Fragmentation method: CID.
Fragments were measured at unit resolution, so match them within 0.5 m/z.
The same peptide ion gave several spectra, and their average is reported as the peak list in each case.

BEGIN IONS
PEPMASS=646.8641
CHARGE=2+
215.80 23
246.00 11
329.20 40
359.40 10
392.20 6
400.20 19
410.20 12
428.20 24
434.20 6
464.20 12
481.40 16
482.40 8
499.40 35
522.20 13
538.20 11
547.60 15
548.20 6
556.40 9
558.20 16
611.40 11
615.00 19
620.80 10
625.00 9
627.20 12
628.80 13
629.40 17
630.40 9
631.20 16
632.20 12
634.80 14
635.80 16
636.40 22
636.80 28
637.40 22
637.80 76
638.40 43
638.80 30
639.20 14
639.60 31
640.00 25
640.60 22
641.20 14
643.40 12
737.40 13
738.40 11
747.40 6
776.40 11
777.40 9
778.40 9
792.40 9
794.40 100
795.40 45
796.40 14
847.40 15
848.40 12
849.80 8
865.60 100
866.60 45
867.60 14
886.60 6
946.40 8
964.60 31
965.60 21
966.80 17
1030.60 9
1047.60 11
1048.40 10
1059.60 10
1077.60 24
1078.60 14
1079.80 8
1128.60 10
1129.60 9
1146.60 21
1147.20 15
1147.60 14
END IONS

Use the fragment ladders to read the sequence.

The precursor is at m/z 646.8641, its charge is 2+, and its neutral mass is 1291.714 Da.

y series, reading in from the C-terminus, initial value water plus a proton (19.018):
y2 246.00: +226.98 = a mass that would fit A + R, or K/Q + V, or L/I + N
y3 359.40: +113.40 = L/I
y4 522.20: +162.80 = Y
y5 636.40: +114.20 = N
y6 737.40: +101.00 = T
y7 794.40: +57.00 = G
y8 865.60: +71.20 = A
y9 964.60: +99.00 = V
y10 1077.60: +113.00 = L/I
MH+ minus the last y ion: 215.12 = a mass that would fit K/Q + S, or N + T

Series: b; read from: N-terminus; start: a proton (1.007):
b ion 329.20: +328.19 = an unassigned stretch
b ion 428.20: +99.00 = V
b ion 499.40: +71.20 = A
b ion 556.40: +57.00 = G
b ion 1047.60: +491.20 = an unassigned stretch
b ion 1146.60: +99.00 = V
End of the b ladder to MH+ - H2O: 128.11 = K/Q

From these steps alone: {215.12}LVAGTNYLV(K/Q). L is written for L/I.

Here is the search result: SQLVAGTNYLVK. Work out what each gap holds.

Gap 215.12 -> SQ (215.091)
Whole peptide: calculated 1291.714 Da, measured 1291.714.

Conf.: very high
Peak labels: y2 at 246.00, b3 at 329.20, y3 at 359.40, a4 at 400.20, b4-H2O at 410.20, b4 at 428.20, b5-H2O at 481.40, b5 at 499.40, y4 at 522.20, b6 at 556.40, y5 at 636.40, parent-H2O++ at 637.80, y6 at 737.40, y7-H2O at 776.40, y7 at 794.40, y7 13C at 795.40, y8 at 865.60, y8 13C at 866.60, y9-H2O at 946.40, y9 at 964.60, y9 13C at 965.60, b10-NH3 at 1030.60, b10 at 1047.60, y10-H2O at 1059.60, y10 at 1077.60, y10 13C at 1078.60, b11-H2O at 1128.60, b11 at 1146.60